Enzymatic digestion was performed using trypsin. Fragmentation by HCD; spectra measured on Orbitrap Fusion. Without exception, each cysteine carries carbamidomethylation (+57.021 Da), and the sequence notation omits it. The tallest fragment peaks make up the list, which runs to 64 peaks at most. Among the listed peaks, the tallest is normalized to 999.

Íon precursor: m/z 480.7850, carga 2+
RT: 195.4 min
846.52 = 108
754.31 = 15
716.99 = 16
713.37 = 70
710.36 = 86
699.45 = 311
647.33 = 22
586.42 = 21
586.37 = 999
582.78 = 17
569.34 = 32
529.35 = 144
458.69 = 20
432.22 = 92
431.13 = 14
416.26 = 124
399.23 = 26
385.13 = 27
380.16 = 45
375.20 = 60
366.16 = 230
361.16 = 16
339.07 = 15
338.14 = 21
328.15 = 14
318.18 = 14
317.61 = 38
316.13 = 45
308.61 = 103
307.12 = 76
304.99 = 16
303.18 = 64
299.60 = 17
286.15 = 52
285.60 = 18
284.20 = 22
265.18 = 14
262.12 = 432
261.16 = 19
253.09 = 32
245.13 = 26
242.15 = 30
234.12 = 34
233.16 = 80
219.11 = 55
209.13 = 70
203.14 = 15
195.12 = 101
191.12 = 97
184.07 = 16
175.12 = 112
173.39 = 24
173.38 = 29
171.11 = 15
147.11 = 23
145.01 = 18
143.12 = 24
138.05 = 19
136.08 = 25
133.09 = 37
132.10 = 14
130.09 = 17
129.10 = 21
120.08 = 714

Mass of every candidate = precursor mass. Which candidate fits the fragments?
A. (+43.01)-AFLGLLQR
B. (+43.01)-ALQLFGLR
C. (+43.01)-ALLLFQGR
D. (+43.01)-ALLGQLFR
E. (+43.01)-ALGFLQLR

Final answer: A, (+43.01)-AFLGLLQR. b and y ions matched to peaks: 11 for A, 2 for B, 2 for C, 2 for D and 6 for E.

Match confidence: 0.90
Assignments:
  120.08 imm. F
  143.12 internal LG-CO
  171.11 internal LG
  175.12 y1
  233.16 internal FL-CO
  234.12 a2
  242.15 internal LQ
  261.16 internal FL
  262.12 b2
  265.18 y4^2
  284.20 internal LGL
  286.15 y2-NH3
  303.18 y2
  318.18 internal FLG
  375.20 b3
  399.23 y3-NH3
  416.26 y3
  432.22 b4
  529.35 y4
  569.34 y5-NH3
  586.37 y5
  699.45 y6
  846.52 y7